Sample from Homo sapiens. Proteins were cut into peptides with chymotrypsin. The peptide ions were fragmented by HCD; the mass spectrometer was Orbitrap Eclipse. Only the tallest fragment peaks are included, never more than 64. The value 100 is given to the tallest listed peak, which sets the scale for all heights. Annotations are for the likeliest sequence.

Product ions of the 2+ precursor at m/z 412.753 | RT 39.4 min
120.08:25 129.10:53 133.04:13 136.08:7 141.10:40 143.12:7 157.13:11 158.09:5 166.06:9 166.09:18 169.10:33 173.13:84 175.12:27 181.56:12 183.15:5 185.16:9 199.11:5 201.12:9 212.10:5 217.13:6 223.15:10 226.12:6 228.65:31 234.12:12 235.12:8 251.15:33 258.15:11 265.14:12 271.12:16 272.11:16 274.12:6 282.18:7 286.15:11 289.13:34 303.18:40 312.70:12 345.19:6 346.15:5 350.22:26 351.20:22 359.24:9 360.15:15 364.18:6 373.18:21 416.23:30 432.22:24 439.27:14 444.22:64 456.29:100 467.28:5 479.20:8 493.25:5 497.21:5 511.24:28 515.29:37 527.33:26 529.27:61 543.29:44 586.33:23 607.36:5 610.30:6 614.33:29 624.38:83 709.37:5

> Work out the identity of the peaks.
175.12 y(1) +R | 359.24 y(3) +AI | 456.29 y(4) +P | 228.65 y(4)^2 | 527.33 y(5) +A | 624.38 y(6) +P | 312.70 y(6)^2 | 201.12 b(2) +SL | 158.09 y(1)-NH3 | 439.27 y(4)-NH3 | 607.36 y(6)-NH3 | 351.20 b(4)-H2O | 173.13 a(2) | 282.18 LPA internal

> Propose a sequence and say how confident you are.
SLPAPAIR [98%]

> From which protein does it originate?
Phospholipid phosphatase 3 (PLPP3, O14495), residues 285 to 292.

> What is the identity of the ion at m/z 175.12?
The peak at m/z 175.12 is y(1): the last residue (R), charge 1+.

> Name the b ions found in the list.
b2.

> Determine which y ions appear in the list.
y1, y3, y4, y5 and y6.